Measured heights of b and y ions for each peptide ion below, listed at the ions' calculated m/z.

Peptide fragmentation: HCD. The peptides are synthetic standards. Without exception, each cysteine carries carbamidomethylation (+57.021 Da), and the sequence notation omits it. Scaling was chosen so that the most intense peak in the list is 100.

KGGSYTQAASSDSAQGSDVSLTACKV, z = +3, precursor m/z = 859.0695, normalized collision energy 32
118.086	1	y1+
136.075	9	Y immonium
186.124	4	b2+
243.145	8	b3+
246.181	66	y2+
330.177	10	b4+
346.194	1	y6++
361.677	6	b7++
397.196	34	b8++
406.212	59	y3+
432.714	9	b9++
476.230	18	b10++
477.249	68	y4+
493.241	17	b5+
540.274	1	y10++
578.297	81	y5+
594.288	16	b6+
620.776	25	b13++
632.814	2	y12++
656.294	9	b14++
668.332	8	y13++
691.381	27	y6+
711.848	1	y14++
720.323	13	b15++
722.347	46	b7+
748.834	23	b16++
778.413	86	y7+
793.384	59	b8+
812.878	1	y16++
849.864	5	b18++
856.394	1	y17++
864.421	88	b9+
877.481	37	y8+
891.912	1	y18++
899.398	2	b19++
942.914	3	b20++
951.453	35	b10+
992.508	35	y9+
999.456	2	b21++
1038.485	16	b11+
1041.984	1	y21++
1079.540	24	y10+
1085.498	2	b23++
1123.516	1	y22++
1136.562	100	y11+
1153.512	25	b12+
1165.514	1	b24++
1240.544	26	b13+
1264.620	21	y12+
1311.581	31	b14+
1335.657	5	y13+
1422.689	5	y14+
1439.640	7	b15+
1537.716	3	y15+
1624.748	1	y16+
1711.780	1	y17+

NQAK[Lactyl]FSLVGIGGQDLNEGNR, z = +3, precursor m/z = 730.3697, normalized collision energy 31
175.119	77	y1+
238.117	8	y4++
243.109	33	b2+
289.162	4	y2+
314.146	23	b3+
331.169	18	b5++
346.183	39	y3+
374.685	17	b6++
431.227	7	b7++
473.223	7	y8++
475.226	29	y4+
501.734	1	y9++
509.272	1	b9++
514.262	25	b4+
530.244	14	y10++
586.786	8	y11++
589.269	40	y5+
594.325	7	b11++
615.297	23	y12++
622.835	3	b12++
661.330	5	b5+
664.831	2	y13++
702.353	21	y6+
721.373	32	y14++
748.362	17	b6+
800.920	1	b15++
817.380	61	y7+
857.942	5	b16++
861.446	12	b7+
945.438	11	y8+
960.515	9	b8+
1002.460	43	y9+
1017.536	11	b9+
1059.481	100	y10+
1172.565	7	y11+
1229.587	21	y12+
1244.663	3	b12+
1328.655	2	y13+
1372.722	3	b13+

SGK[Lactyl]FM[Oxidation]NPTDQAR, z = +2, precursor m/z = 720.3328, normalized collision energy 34
175.119	100	y1+
345.177	65	b3+
374.215	26	y3+
489.242	13	y4+
639.281	7	b5+
687.342	63	y6+
801.385	43	y7+
948.420	29	y8+
1095.489	17	y9+

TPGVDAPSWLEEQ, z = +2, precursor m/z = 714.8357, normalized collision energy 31
147.076	100	y1+
199.108	4	b2+
256.129	4	b3+
276.119	16	y2+
355.198	5	b4+
405.162	4	y3+
470.225	6	b5+
518.246	6	y4+
541.262	20	b6+
725.346	16	b8+
888.410	5	y7+
911.426	18	b9+
959.447	1	y8+
1024.510	9	b10+
1153.552	3	b11+
1282.595	3	b12+

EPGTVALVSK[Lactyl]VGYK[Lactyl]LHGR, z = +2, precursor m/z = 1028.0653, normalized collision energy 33
175.119	8	y1+
227.103	1	b2+
232.140	14	y2+
369.199	14	y3+
385.172	3	b4+
482.283	10	y4+
484.240	5	b5+
555.277	7	b6+
668.361	8	b7+
682.399	9	y5+
750.930	2	y12++
767.430	4	b8+
845.463	7	y6+
902.484	47	y7+
963.544	3	y17++
1001.553	35	y8+
1201.669	21	y9+
1288.701	100	y10+
1387.769	64	y11+
1500.853	35	y12+
1571.890	47	y13+
1670.959	10	y14+
1829.028	4	y16+

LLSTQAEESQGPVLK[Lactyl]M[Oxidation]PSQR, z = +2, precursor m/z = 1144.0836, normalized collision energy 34
175.119	23	y1+
227.175	17	b2+
303.178	6	y2+
314.207	7	b3+
390.210	5	y3+
487.262	100	y4+
543.314	4	b5+
614.351	4	b6+
634.298	32	y5+
743.393	5	b7+
834.414	22	y6+
872.436	3	b8+
947.498	15	y7+
1143.619	17	y9+
1200.641	37	y10+
1328.699	9	y11+
1415.731	17	y12+
1544.774	8	y13+
1673.816	7	y14+
1744.853	5	y15+

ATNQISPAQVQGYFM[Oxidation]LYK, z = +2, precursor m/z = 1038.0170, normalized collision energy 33
147.113	31	y1+
173.092	17	b2+
287.135	24	b3+
310.176	32	y2+
415.194	100	b4+
423.260	11	y3+
528.278	36	b5+
570.296	28	y4+
615.310	12	b6+
717.364	28	y5+
880.427	10	y6+
937.449	42	y7+
1002.498	16	y17++
1065.507	22	y8+
1164.576	12	y9+
1292.634	11	y10+
1460.724	46	y12+
1505.738	18	b14+
1547.756	51	y13+

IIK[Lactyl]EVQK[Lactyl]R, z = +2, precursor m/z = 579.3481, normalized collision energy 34
175.119	31	y1+
227.175	8	b2+
375.235	7	y2+
427.292	9	b3+
466.264	13	y6++
503.294	16	y3+
522.806	5	y7++
556.334	2	b4+
602.362	32	y4+
731.405	64	y5+
783.461	2	b6+
931.521	100	y6+
1044.605	10	y7+

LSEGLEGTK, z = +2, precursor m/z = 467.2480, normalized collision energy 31
147.113	35	y1+
201.123	35	b2+
248.160	5	y2+
302.669	1	y6++
305.182	32	y3+
330.166	9	b3+
387.187	4	b4+
410.706	5	y8++
434.225	12	y4+
547.309	5	y5+
604.330	30	y6+
629.314	2	b6+
733.373	48	y7+
787.383	1	b8+
820.405	100	y8+

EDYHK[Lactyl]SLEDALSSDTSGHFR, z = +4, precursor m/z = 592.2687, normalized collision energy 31
175.119	100	y1+
245.077	7	b2+
302.154	3	y5++
352.677	5	y6++
369.512	3	y10+++
410.191	6	y7++
416.677	6	b6++
453.707	23	y8++
459.246	10	y3+
473.219	19	b7++
497.223	88	y9++
516.268	39	y4+
553.765	18	y10++
589.283	14	y11++
595.254	15	b9++
603.300	45	y5+
630.773	3	b10++
646.797	20	y12++
687.315	7	b11++
704.347	40	y6+
711.318	14	y13++
731.319	4	b19+++
745.315	6	b5+
811.376	4	y15++
819.374	23	y7+
832.347	3	b6+
906.406	41	y8+
945.431	9	b7+
993.438	53	y9+
1074.474	5	b8+
1189.501	4	b9+
1260.538	4	b10+

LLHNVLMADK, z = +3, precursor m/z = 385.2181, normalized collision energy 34
147.113	83	y1+
227.175	38	b2+
262.140	100	y2+
333.177	73	y3+
364.234	52	b3+
464.217	54	y4+
478.277	85	b4+
577.346	52	b5+

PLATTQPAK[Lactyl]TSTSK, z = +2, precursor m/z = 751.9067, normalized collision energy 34
147.113	9	y1+
211.144	47	b2+
234.145	5	y2+
282.181	30	b3+
335.193	4	y3+
383.229	9	b4+
422.225	6	y4+
446.243	2	y8++
484.277	3	b5+
523.272	16	y5+
612.335	7	b6+
709.388	7	b7+
723.388	11	y6+
780.425	1	b8+
794.425	7	y7+
891.478	100	y8+
1019.537	9	y9+
1120.584	23	y10+
1221.632	24	y11+
1292.669	37	y12+
1405.753	6	y13+

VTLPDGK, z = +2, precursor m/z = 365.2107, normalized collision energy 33
147.113	8	y1+
201.123	15	b2+
204.134	57	y2+
208.611	2	y4++
265.153	1	y5++
319.161	25	y3+
416.214	100	y4+
529.298	20	y5+
630.346	9	y6+

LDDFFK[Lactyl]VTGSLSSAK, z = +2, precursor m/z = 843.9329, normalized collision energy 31
147.113	11	y1+
218.150	10	y2+
229.118	21	b2+
305.182	20	y3+
344.145	62	b3+
392.214	26	y4+
469.237	1	b7++
491.214	15	b4+
505.298	10	y5+
525.295	2	y10++
548.271	1	b9++
592.330	15	y6+
598.830	1	y11++
638.282	9	b5+
648.330	1	b11++
649.352	39	y7+
672.364	1	y12++
729.877	1	y13++
750.399	100	y8+
838.398	4	b6+
849.468	86	y9+
937.467	2	b7+
1038.514	1	b8+
1049.584	56	y10+
1095.536	1	b9+
1196.652	38	y11+
1343.721	4	y12+
1458.747	4	y13+
1573.774	3	y14+